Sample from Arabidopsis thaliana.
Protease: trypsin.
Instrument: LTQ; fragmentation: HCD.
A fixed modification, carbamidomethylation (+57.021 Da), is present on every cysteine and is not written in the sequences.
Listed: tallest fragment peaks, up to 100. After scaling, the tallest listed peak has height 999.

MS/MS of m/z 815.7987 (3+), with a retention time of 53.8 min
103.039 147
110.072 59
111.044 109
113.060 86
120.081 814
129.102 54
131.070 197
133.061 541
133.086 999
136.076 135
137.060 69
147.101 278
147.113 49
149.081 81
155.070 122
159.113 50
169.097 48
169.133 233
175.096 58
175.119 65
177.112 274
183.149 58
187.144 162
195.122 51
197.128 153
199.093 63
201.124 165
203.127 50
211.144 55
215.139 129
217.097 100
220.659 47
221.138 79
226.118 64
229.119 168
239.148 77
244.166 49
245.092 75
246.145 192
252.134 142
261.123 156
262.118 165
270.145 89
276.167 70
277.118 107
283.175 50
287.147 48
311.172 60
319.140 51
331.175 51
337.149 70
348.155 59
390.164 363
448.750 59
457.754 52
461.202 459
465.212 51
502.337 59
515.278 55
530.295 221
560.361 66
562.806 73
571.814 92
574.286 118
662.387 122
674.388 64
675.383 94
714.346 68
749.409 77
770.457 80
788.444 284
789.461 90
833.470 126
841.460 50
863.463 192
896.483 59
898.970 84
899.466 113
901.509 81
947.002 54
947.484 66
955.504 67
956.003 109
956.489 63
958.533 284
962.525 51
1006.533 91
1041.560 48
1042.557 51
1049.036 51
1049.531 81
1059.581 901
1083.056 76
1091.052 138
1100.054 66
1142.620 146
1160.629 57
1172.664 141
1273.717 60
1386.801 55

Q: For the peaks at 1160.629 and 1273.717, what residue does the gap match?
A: The spacing of 113.088 matches leucine or isoleucine (L/I), whose residue mass is 113.084.

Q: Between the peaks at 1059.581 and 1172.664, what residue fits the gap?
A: Taking the difference yields 113.083, in agreement with leucine or isoleucine (L/I), residue mass 113.084.

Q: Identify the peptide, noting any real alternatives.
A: EVPLHVLPTSSLLPVNSPLASFK (confidence 99%)

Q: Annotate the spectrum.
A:
1059.58  y10
120.08  imm(F)
530.30  y10^2
863.46  y8
229.12  b2
201.12  a2
1142.62  b11-18
1172.66  y11
662.39  y6
675.38  b6
571.81  b11-18^2
770.46  b7-18
1273.72  b12
311.17  internal-PVN
110.07  imm(H)
1160.63  b11
1386.80  b13
129.10  y1-18
962.53  y9
1042.56  y10-17
283.18  y5^2
147.11  y1

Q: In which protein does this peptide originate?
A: (thale cress) hypothetical protein (AT9943_LOCUS10325, A0A5S9XAE5), residues 278 to 300 (shared; other genes: 5).

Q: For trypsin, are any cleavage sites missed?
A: No, none.